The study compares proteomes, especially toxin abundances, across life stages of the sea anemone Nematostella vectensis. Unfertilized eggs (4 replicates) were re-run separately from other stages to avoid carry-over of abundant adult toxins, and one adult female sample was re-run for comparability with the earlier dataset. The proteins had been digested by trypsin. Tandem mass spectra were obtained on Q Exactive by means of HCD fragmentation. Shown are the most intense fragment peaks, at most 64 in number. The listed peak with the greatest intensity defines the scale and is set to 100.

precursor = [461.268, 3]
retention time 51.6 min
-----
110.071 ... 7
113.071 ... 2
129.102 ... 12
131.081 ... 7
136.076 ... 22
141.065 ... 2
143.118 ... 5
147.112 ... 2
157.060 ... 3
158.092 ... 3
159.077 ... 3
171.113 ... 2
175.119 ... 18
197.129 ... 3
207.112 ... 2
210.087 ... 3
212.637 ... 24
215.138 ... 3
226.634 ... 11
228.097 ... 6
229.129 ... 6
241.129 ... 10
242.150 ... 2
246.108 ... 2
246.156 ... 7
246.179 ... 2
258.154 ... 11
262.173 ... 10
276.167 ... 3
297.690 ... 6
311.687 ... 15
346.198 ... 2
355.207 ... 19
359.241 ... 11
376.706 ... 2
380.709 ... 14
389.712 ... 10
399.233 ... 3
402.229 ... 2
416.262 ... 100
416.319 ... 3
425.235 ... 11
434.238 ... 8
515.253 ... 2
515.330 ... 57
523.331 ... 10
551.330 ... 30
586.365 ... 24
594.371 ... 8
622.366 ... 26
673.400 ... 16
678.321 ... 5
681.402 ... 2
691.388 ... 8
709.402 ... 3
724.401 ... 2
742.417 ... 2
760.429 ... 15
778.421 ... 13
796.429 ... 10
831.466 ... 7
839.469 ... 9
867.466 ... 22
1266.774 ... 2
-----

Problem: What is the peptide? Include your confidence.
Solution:
1) TRPPVASSAVGLAR - almost certain

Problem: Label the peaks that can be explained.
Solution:
175.119  y1
246.156  y2
359.241  y3
416.262  y4
515.330  y5
586.365  y6
673.400  y7
760.429  y8
831.466  y9
258.154  b2
355.207  b3
226.634  b4++
551.330  b5
276.167  b5++
622.366  b6
311.687  b6++
709.402  b7
796.429  b8
867.466  b9
434.238  b9++
158.092  y1-NH3
229.129  y2-NH3
399.233  y4-NH3
742.417  y8-H2O
241.129  b2-NH3
691.388  b7-H2O
346.198  b7-H2O++
778.421  b8-H2O
389.712  b8-H2O++
425.235  b9-H2O++
523.331  a5
594.371  a6
681.402  a7
839.469  a9
131.081  internal AS-CO
141.065  internal AS-H2O
143.118  internal VA-CO
159.077  internal AS
171.113  internal VA
197.129  internal PV
228.097  internal ASS-H2O
242.150  internal GLA
246.108  internal ASS

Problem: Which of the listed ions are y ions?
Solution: y1, y2, y3, y4, y5, y6, y7, y8 and y9.